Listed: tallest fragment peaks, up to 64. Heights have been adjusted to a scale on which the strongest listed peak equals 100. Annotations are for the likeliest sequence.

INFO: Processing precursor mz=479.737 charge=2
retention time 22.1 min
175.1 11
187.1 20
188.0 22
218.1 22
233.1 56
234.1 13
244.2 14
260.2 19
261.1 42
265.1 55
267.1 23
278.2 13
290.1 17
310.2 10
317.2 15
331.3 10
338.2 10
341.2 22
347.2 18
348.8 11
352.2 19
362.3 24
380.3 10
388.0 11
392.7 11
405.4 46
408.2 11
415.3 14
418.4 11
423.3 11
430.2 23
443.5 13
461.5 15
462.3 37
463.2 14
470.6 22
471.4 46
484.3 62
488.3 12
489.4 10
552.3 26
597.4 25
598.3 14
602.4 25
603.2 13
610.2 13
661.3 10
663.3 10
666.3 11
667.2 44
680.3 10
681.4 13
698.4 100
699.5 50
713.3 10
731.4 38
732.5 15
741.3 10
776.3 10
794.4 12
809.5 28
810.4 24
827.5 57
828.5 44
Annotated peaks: 218.1 = y2 +AK; 347.2 = y3 +E; 484.3 = y4 +H; 597.4 = y5 +I; 698.4 = y6 +T; 827.5 = y7 +E; 261.1 = b2 +ME; 362.3 = b3 +T; 741.3 = b6 +IHE; 681.4 = y6-NH3; 809.5 = y7-H2O; 794.4 = b7-H2O; 233.1 = a2; 699.5 = y6 isotope
Candidates:
- METIHEAK (prob. 0.99)
Mods: none; Elemental formula: C40H67N11O14S; Calculated monoisotopic mass: 957.4590 Da; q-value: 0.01

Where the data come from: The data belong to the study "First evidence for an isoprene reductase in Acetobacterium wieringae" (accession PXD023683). Recorded for this sample: organism: enrichment culture (Acetobacterium wieringae and Comamonas sp.); material: cells; medium: H2/bicarbonate minimal medium; treatment: isoprene; time: 10 days. Enzymatic digestion was performed using trypsin. The measurements used Orbitrap Fusion Lumos as the mass spectrometer and HCD for fragmentation. Fragment m/z values are accurate only to about 0.5.